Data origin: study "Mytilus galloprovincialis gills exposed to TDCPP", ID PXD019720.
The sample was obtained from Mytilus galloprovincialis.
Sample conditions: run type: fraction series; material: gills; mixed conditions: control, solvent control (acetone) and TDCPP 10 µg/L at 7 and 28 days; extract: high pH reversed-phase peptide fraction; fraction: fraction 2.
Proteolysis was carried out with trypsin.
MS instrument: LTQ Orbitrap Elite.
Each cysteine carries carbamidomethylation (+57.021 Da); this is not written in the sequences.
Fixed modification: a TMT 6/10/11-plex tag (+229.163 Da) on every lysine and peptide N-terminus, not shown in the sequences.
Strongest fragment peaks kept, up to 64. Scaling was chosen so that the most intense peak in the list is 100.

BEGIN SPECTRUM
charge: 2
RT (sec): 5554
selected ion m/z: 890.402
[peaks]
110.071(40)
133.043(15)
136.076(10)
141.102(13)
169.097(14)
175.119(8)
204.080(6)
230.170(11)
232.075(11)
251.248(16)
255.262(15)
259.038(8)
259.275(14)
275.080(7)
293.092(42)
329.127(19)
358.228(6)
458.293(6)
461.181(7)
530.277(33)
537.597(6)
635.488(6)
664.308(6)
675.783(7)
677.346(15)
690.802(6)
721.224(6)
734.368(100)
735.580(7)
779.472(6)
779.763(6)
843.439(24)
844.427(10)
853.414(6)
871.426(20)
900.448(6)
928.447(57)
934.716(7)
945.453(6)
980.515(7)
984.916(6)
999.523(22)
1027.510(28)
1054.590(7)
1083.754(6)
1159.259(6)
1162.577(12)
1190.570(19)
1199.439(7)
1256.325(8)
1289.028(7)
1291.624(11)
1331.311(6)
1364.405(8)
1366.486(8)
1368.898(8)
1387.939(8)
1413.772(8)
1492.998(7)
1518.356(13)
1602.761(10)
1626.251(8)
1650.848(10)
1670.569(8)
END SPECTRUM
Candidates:
1) QGDFGHGVYEPACN - confident
PTMs: only the fixed ones
Matched intensity: 61%
Bond coverage: 10 of 13
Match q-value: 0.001
Protein match: Cilia- and flagella-associated protein 77 (MGAL_10B044027, A0A8B6F8W6)
Residues: 258-271
Organism: Mytilus galloprovincialis
Peak annotations:
- imm H, 110.071
- imm C(cam), 133.043
- imm Y, 136.076
- PA-28 internal, 141.102
- PA internal, 169.097
- AC-28 internal, 204.080
- intact tag, 230.170
- AC internal, 232.075
- y2-18, 275.080
- y2, 293.092
- PAC internal, 329.127
- b1, 358.228
- y4, 461.181
- b3, 530.277
- b4, 677.346
- b5, 734.368
- b6-18, 853.414
- b6, 871.426
- a7, 900.448
- b7, 928.447
- a8, 999.523
- b8, 1027.510
- a9, 1162.577
- b9, 1190.570